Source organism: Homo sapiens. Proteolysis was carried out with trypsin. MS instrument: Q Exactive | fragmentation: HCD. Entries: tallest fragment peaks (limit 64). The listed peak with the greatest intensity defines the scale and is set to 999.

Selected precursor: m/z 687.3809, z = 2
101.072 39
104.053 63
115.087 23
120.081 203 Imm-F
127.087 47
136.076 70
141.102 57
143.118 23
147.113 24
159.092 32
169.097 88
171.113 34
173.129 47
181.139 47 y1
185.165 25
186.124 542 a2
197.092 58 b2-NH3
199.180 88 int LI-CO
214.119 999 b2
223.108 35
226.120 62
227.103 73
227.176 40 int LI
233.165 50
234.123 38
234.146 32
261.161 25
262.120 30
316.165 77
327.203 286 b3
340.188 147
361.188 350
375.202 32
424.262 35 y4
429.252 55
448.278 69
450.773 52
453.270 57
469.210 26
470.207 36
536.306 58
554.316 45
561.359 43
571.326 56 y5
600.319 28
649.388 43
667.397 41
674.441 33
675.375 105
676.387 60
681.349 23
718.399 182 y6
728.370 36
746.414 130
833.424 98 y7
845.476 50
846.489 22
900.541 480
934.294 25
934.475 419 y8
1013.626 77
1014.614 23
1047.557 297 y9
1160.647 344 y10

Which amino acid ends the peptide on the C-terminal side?
That is arginine (R).

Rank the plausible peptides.
NVLITDFFGSVR(+6) (secure)

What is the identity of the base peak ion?
The peak at m/z 214.119 is b2: the first 2 residues (NV), charge 1+.

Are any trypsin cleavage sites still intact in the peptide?
None.

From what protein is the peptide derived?
GPI-anchor transamidase (PIGK, Q92643), residues 297 to 308.

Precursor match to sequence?
By calculation the m/z is 687.3796, which means an error of +1.9 ppm.